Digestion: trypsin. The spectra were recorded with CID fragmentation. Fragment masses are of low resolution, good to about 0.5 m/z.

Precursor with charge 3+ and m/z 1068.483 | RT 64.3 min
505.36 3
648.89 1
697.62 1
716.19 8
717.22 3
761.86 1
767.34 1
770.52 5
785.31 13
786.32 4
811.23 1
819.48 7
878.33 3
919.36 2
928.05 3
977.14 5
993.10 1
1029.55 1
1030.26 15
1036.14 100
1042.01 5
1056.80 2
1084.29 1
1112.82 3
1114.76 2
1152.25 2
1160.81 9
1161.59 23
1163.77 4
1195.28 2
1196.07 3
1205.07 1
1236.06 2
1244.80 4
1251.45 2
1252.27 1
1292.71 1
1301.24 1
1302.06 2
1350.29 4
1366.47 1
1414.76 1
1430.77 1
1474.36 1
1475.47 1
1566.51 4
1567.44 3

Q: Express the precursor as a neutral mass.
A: Mass (neutral) 3202.427 Da, computed as (m/z − 1.00728) × 3.

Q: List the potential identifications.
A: (+229.16)-NGSLDS(+79.97)PGK(+229.16)QDAEDEEDEEDEK(+229.16) (99%)

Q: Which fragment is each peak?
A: 505.36 [y2], 716.19 [b5], 717.22 [b5+i], 770.52 [b11-98^2], 785.31 [b6-98], 786.32 [b6-98+i], 819.48 [b11^2], 878.33 [y5], 928.05 [b14-98^2], 977.14 [b14^2], 1036.14 [parent-98^3], 1056.80 [b16-98^2], 1112.82 [y15^2], 1114.76 [b17-98^2], 1160.81 [y16^2], 1163.77 [b17^2], 1244.80 [y17^2], 1251.45 [y8], 1252.27 [y8+i], 1566.51 [y11], 1567.44 [y11+i]

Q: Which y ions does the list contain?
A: y2, y5, y8, y11, y15, y16 and y17.

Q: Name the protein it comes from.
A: Nuclear migration protein nudC (Nudc, O35685), residues 134 to 155.

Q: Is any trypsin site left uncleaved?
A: Yes, 1: after K9.